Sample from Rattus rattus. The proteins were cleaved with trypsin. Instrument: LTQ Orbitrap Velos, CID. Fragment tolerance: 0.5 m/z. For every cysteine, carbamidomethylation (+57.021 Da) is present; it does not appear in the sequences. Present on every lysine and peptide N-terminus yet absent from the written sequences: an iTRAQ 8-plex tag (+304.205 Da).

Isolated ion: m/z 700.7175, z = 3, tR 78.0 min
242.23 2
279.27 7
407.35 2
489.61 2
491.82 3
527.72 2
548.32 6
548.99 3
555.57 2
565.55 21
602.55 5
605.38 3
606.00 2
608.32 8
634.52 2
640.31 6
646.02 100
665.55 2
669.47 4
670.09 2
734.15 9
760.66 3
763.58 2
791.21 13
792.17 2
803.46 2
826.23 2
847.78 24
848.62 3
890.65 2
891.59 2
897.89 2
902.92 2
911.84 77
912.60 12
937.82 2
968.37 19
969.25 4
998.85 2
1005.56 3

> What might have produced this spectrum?
#1 LHIAQDINQENLQLF (confidence 0.99)

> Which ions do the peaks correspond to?
911.84	b13++
847.78	b12++
968.37	b14++
791.21	b11++
734.15	b10++
279.27	y2
548.32	b7++
669.47	b9++
1005.56	y8
605.38	b8++
491.82	b6++
407.35	y3
555.57	b2

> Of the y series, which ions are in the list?
y2, y3 and y8.

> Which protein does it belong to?
Protein NDRG3 (Ndrg3, Q6AYR2, Rattus norvegicus), residues 211 to 225; it is shared, with other genes numbering 3.

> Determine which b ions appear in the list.
b2, b6, b7, b8, b9, b10, b11, b12, b13 and b14.